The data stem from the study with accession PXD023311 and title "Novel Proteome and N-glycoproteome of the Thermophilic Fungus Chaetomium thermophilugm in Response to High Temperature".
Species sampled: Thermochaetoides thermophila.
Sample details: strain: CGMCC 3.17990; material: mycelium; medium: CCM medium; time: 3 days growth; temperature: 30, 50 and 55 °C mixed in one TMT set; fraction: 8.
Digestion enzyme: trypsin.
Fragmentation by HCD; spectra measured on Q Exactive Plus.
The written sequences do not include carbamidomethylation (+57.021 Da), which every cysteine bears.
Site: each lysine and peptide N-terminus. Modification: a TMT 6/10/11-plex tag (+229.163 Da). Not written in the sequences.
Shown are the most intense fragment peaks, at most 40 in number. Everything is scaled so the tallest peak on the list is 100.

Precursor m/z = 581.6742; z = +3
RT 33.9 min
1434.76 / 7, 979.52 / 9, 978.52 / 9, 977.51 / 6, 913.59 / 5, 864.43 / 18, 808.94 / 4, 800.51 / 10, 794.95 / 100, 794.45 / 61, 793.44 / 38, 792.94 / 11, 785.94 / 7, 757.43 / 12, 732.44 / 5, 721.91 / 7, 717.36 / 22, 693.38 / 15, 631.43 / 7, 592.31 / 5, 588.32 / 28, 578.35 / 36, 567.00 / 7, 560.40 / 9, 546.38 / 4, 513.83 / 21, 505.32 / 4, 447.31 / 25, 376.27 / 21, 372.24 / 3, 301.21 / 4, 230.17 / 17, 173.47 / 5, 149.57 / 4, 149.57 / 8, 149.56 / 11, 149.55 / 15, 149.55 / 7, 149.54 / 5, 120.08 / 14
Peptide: unidentified
Measured neutral mass: 1742.001 Da